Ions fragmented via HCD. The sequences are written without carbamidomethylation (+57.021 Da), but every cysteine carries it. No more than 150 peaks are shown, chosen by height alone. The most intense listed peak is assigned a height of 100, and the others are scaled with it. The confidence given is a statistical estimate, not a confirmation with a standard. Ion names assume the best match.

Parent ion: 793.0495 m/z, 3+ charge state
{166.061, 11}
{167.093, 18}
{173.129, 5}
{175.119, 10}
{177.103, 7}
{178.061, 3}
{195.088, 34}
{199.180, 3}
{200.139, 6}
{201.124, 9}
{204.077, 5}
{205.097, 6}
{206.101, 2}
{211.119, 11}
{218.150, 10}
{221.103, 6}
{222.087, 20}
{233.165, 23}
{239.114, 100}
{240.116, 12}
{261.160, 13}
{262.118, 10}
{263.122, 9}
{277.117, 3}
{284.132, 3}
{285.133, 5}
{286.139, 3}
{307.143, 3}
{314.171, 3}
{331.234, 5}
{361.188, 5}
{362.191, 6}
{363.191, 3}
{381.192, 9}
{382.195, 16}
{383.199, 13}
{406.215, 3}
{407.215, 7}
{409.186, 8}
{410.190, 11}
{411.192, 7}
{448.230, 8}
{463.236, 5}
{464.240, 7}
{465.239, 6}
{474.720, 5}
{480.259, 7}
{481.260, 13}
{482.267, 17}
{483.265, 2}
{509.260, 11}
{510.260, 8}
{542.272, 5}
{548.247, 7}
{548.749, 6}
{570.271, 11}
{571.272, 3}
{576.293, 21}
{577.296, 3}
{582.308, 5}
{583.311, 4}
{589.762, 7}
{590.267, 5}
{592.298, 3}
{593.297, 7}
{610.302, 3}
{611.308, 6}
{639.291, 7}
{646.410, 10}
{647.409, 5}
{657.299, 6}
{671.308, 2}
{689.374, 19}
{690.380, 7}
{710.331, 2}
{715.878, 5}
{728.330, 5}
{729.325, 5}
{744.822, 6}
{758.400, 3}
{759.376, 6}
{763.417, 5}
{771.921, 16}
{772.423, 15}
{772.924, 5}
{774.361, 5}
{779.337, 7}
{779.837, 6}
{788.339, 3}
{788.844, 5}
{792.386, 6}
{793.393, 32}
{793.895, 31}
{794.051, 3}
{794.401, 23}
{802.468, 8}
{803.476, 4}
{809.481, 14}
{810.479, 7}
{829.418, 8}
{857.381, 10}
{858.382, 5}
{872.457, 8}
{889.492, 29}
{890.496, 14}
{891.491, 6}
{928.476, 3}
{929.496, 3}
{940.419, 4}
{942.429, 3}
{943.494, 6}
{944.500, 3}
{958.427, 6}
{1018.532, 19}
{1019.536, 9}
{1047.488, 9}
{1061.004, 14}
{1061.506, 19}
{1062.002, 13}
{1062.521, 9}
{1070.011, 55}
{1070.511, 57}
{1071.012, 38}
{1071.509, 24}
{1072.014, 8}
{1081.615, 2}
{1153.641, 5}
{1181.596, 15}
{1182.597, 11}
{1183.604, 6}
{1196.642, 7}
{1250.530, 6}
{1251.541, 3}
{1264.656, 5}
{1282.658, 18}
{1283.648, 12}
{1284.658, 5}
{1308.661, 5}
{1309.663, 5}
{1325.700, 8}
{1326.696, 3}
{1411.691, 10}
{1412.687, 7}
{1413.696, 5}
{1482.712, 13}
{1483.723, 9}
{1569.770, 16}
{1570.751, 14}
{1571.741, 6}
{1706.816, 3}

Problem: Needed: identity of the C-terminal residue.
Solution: R, arginine.

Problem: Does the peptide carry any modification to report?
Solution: None.

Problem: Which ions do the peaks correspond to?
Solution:
175.119  y1
448.230  y3
576.293  y4
689.374  y5
802.468  y6
889.492  y7
1018.532  y8
1181.596  y9
1282.658  y10
1411.691  y11
1482.712  y12
1569.770  y13
1706.816  y14
1070.011  y18++
239.114  b2
671.308  b6
548.247  b10++
744.822  b13++
788.339  b14++
872.457  y7-NH3
1061.004  y18-H2O++
221.103  b2-H2O
474.720  b9-H2O++
589.762  b11-H2O++
779.337  b14-H2O++
211.119  a2
173.129  int(SL-CO)
201.124  int(SL)
285.133  int(FH)
286.139  int(PTS)
570.271  int(PTSFH)
657.299  int(PTSFHS)
240.116  b2 M+1
548.749  b10++ M+1
571.272  int(PTSFH) M+1
577.296  y4 M+1
590.267  b11-H2O++ M+1
690.380  y5 M+1
779.837  b14-H2O++ M+1
788.844  b14++ M+1
803.476  y6 M+1
890.496  y7 M+1
1019.536  y8 M+1
1061.506  y18-H2O++ M+1
1062.002  y18-H2O++ M+2
1070.511  y18++ M+1
1071.012  y18++ M+2
1071.509  y18++ M+3
1182.597  y9 M+1
1183.604  y9 M+2
1412.687  y11 M+1
1413.696  y11 M+2
1483.723  y12 M+1

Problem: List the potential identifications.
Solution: THPTSFHSAETYESLLQCLR (prob. 0.99)

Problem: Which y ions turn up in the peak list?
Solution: y1, y3, y4, y5, y6, y7, y8, y9, y10, y11, y12, y13, y14 and y18.

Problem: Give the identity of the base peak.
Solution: Identity of m/z 239.114: b2 - the first 2 residues (TH), charge 1+.

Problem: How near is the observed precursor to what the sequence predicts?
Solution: From the calculated m/z, 793.0462, an error of +4.1 ppm follows.